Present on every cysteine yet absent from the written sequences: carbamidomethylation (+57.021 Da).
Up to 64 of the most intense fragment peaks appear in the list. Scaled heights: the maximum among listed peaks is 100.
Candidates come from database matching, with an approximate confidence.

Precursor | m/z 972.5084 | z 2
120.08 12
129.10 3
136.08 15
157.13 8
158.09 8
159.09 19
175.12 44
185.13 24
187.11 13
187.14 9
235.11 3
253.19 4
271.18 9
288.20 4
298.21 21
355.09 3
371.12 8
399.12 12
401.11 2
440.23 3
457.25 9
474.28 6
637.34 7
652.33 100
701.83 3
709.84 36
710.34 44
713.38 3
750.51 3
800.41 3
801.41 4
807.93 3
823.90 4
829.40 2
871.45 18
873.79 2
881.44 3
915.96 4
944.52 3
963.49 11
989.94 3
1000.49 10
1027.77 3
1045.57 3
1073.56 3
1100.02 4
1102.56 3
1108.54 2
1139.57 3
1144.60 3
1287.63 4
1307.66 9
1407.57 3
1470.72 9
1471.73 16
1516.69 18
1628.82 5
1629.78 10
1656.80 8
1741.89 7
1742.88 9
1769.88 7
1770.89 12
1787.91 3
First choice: LALIDDFREAYYWLR
Confidence in the match: very strong, 99%
Alternative assignments: none
Error: +4.2 ppm
Share of listed intensity explained: 79%
Bonds covered: 12 of 14
Source protein: Dolichyl-diphosphooligosaccharide--protein glycosyltransferase subunit STT3 (STT3, P39007)
Protein positions: 490-504
Taxon: Saccharomyces cerevisiae
Observed mass: 1943.002 Da
Order taken from the database: I4-D5, F7-R8
Ions assigned:
| m/z | ion |
|---|---|
| 652.33 | y9^2+ |
| 175.12 | y1 |
| 710.34 | y10^2+ isotope |
| 709.84 | y10^2+ |
| 185.13 | b2 |
| 298.21 | b3 |
| 159.09 | Imm-W |
| 1516.69 | y11-NH3 |
| 871.45 | y6 |
| 136.08 | Imm-Y |
| 120.08 | Imm-F |
| 1770.89 | b14 isotope |
| 963.49 | prec-H2O^2+ |
| 1000.49 | y7 |
| 1629.78 | y12-NH3 |
| 457.25 | y3-NH3 |
| 271.18 | y2-NH3 |
| 1470.72 | b12 |
| 1307.66 | b11 |
| 158.09 | y1-NH3 |
| 157.13 | a2 |
| 1656.80 | b13 |
| 1769.88 | b14 |
| 637.34 | y4 |
| 1741.89 | a14 |
| 474.28 | y3 |
| 288.20 | y2 |
| 915.96 | y14^2+ |
| 823.90 | y12^2+ |
| 1073.56 | b9 |
| 944.52 | b8 |
| 1144.60 | b10 |
| 1139.57 | y8-NH3 |
| 800.41 | y5 |
| 1045.57 | a9 |
| 235.11 | int. AY |

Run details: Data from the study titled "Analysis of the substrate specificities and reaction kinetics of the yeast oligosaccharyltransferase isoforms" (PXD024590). The analysed material came from Saccharomyces cerevisiae. Experimental condition: strain: BY4742 derivative; material: purified oligosaccharyltransferase complex; genotype: OST3 complex only (ost6 deletion, OST3 overexpression, OST4-1D4 tag); extract: tryptic peptides, EndoH deglycosylated. The protease here was trypsin. Data were collected with HCD fragmentation on Q Exactive.